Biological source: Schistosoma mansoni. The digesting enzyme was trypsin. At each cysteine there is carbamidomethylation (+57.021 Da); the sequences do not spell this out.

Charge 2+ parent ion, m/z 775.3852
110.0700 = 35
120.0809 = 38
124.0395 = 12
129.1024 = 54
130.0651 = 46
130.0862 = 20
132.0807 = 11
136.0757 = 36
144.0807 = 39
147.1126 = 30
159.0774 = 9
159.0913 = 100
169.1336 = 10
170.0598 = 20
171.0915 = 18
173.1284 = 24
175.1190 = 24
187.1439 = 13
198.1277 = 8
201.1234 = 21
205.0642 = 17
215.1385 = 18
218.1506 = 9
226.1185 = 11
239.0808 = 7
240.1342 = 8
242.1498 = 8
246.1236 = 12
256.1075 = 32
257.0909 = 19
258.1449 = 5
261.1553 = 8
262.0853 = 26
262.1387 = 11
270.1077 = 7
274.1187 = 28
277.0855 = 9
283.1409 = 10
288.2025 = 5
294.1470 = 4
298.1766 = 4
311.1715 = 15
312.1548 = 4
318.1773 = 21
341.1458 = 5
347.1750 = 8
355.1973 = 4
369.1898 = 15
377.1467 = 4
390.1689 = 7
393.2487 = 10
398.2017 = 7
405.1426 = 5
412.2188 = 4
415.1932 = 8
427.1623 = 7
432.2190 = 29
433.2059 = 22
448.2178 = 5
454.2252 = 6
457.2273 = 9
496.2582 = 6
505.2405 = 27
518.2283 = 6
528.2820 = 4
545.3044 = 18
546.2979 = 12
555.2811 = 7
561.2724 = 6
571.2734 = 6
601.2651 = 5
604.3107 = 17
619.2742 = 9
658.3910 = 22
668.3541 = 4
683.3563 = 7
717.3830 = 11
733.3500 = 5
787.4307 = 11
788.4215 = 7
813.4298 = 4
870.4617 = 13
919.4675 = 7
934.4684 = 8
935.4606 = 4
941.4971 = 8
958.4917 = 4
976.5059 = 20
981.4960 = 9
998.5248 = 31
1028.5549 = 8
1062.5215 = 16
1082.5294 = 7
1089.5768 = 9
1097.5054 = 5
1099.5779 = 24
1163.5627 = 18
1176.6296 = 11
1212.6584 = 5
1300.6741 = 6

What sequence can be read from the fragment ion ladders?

In neutral form, the 2+ precursor at m/z 775.3852 has a mass of 1548.756 Da.

y ladder, starting at 19.018 for water plus a proton, read from the C-terminus:
y1 147.1126: +128.0948 = K
y2 261.1553: +114.0427 = N
y3 318.1773: +57.0220 = G
y4 432.2190: +114.0417 = N
y5 545.3044: +113.0854 = L/I
y6 658.3910: +113.0866 = L/I
y7 787.4307: +129.0397 = E
y8 934.4684: +147.0377 = M(+15.99)
y? 1062.5215: +128.0531 = a gap consistent with Q, or A + G
y? 1163.5627: +101.0412 = T
MH+ minus the last y ion: 386.20 = an unresolved gap

From these steps alone: <386.20>T<128.0531>M[+15.9949]ELLNGNK. I and L are not distinguished.

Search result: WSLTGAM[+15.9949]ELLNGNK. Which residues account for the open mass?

WSL accounts for the 386.20 gap (calc. 386.195).
GA accounts for the 128.0531 gap (calc. 128.059).
Peptide mass: 1548.761 Da (calculated).

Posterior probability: 99%
Ions assigned: y1 (147.1126), y2 (261.1553), y3 (318.1773), y4 (432.2190), y5 (545.3044), y6 (658.3910), y7 (787.4307), y8 (934.4684), y10 (1062.5215), y11 (1163.5627), b2 (274.1187), y1-H2O (129.1024), y1-NH3 (130.0862), y4-NH3 (415.1932), y5-NH3 (528.2820), y8-CH4SO (870.4617), y10-CH4SO (998.5248), y11-CH4SO (1099.5779), y12-CH4SO (1212.6584), b2-H2O (256.1075), b3-H2O (369.1898), a2 (246.1236), int(TGAM[+15.9949]) (377.1467), int(M[+15.9949]EL) (390.1689), int(GAM[+15.9949]E) (405.1426), immonium W (159.0913)